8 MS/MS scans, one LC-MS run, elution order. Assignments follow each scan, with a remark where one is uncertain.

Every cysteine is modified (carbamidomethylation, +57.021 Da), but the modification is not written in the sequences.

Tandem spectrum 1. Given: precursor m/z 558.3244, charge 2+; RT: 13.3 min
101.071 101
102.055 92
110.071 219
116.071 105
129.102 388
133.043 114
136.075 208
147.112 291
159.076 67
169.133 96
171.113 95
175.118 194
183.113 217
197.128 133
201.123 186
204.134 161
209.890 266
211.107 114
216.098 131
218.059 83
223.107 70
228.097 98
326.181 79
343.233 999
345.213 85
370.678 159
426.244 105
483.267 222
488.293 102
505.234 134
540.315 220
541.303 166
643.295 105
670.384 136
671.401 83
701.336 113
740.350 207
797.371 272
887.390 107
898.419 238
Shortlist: not identified

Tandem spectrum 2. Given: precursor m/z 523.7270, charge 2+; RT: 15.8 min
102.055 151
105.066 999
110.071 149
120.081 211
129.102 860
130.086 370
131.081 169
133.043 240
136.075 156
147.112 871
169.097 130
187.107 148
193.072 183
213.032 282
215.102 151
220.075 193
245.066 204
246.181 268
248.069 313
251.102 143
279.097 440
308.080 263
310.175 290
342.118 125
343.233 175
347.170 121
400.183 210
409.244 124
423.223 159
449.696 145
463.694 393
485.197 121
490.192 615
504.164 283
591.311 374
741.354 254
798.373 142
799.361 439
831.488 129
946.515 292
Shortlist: not identified

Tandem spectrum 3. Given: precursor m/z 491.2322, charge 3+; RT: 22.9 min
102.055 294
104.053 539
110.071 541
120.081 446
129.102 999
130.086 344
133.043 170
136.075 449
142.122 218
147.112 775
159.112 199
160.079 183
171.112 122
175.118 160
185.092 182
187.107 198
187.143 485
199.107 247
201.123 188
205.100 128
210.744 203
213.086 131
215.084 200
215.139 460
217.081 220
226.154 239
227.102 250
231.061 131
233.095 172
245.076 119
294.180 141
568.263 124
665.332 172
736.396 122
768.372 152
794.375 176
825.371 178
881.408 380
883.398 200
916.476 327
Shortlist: unidentified

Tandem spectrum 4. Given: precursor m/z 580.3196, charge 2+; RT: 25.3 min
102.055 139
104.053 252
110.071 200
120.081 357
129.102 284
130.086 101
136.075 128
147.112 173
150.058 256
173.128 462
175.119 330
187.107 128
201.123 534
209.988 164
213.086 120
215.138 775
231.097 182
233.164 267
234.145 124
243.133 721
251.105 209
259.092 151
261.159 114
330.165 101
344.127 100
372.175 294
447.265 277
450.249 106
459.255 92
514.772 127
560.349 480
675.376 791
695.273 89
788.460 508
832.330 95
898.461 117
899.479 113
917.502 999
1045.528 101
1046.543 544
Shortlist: unidentified

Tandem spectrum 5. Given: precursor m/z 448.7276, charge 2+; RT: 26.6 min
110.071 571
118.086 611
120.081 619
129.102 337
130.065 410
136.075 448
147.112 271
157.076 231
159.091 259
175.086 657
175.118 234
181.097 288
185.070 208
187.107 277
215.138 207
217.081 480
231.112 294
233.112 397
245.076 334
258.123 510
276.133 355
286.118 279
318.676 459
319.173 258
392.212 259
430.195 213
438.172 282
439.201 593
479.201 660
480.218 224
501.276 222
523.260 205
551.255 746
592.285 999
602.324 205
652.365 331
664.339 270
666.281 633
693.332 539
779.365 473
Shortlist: not identified

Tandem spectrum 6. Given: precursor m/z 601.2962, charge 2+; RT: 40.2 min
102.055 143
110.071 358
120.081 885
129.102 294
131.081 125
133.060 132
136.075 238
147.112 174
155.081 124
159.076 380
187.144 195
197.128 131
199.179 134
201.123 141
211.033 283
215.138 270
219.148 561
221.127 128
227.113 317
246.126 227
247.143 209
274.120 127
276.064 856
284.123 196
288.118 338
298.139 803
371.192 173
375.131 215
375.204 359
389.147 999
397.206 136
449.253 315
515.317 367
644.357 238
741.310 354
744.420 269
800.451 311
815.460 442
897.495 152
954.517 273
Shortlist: unassigned

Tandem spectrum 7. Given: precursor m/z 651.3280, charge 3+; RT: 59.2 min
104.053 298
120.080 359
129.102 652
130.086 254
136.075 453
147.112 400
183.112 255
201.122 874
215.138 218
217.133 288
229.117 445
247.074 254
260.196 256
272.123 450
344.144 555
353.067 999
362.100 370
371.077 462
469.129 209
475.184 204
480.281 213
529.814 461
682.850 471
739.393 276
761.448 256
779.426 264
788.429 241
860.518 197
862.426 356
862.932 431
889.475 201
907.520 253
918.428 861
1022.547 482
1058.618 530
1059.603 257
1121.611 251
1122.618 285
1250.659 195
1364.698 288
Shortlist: no peptide assigned

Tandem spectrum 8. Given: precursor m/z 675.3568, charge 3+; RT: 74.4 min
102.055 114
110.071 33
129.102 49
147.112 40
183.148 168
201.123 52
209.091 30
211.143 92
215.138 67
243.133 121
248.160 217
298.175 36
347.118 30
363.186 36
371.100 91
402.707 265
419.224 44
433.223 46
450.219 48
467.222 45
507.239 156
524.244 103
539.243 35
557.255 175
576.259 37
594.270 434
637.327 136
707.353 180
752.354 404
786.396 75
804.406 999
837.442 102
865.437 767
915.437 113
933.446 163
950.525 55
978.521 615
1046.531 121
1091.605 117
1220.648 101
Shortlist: not identified

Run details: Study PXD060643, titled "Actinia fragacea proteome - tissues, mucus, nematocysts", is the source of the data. The material is from Actinia fragacea. Sample conditions: extract: SDT buffer protein extract, trypsin digest. The proteins underwent trypsin digestion. Instrument for these spectra: Q Exactive HF.